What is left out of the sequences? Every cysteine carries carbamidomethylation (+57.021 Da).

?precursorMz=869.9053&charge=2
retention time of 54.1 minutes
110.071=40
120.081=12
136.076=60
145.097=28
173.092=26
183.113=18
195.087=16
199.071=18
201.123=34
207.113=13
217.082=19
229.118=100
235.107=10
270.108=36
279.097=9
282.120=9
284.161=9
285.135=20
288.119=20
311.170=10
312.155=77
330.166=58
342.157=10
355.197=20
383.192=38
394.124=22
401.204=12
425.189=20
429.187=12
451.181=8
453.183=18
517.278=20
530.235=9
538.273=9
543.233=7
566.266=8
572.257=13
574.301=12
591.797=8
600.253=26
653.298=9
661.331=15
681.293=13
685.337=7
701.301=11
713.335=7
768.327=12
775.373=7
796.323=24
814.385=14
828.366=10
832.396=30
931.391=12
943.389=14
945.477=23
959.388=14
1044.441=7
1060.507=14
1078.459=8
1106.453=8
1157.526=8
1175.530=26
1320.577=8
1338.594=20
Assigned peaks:
517.278: y4
574.301: y5
661.331: y6
775.373: y7
832.396: y8
945.477: y9
1060.507: y10
1175.530: y11
1338.594: y12
229.118: b2
330.166: b3
401.204: b4
1078.459: b10
814.385: y8-H2O
1157.526: y11-H2O
1320.577: y12-H2O
312.155: b3-H2O
383.192: b4-H2O
201.123: a2
145.097: internal-TA-CO
173.092: internal-TA
195.087: internal-GH
199.071: internal-DT-H2O
207.113: internal-AY-CO
217.082: internal-DT
235.107: internal-AY
270.108: internal-DTA-H2O
279.097: internal-YD
282.120: internal-SGH
285.135: internal-HF
288.119: internal-DTA
342.157: internal-GHF
394.124: internal-YDD
429.187: internal-SGHF
451.181: internal-DTAY
110.071: immonium H
120.081: immonium F
136.076: immonium Y
Leading candidate: LDTAYDDLGNSGHFTI
Posterior probability: 99%
Competing matches: none close
Error: +6.6 ppm
Explained intensity: 74%
Observed mass: 1737.796 Da

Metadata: The analysed material came from Homo sapiens. Sample details: clinical group: histologically normal; time: adult; material: lung; extract: basic reversed-phase peptide fractionation; method: basic reversed-phase fractionation, LTQ Orbitrap Velos; fraction: 03. Peptides were fragmented with HCD.